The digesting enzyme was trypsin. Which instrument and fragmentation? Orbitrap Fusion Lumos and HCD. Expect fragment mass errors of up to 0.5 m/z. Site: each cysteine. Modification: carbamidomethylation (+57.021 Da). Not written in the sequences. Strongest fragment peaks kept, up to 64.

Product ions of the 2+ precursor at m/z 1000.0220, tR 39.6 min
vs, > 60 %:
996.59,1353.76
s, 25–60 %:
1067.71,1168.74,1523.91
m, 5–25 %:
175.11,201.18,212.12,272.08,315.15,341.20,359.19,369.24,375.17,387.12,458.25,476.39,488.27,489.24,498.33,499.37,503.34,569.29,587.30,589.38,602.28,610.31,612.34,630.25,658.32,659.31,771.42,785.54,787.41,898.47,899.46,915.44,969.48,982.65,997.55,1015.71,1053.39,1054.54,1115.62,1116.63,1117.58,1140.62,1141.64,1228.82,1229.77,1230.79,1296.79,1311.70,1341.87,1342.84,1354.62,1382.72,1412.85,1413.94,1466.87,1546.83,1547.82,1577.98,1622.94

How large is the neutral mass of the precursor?
From (m/z − 1.00728) × 2 we get 1998.029 Da.

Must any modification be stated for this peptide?
Nope.

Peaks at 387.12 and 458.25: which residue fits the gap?
The residue mass of alanine (A) is 71.04, which matches the gap of 71.13.

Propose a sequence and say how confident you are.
{"AEGEAEAIITVQEAVANGVK": "very strong, 99%"}

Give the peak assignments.
ion	m/z
y10-H2O	996.59
y15-H2O	1523.91
y11	1115.62
y12	1228.82
y5	488.27
b7 or y7	658.32
b4-H2O	369.24
y13	1341.87
b2	201.18
b5	458.25
b4	387.12
y8	787.41
y9	915.44
a7	630.25
y9-NH3	898.47
a4	359.19

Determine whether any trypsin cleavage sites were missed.
No.

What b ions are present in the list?
b2, b4 and b5.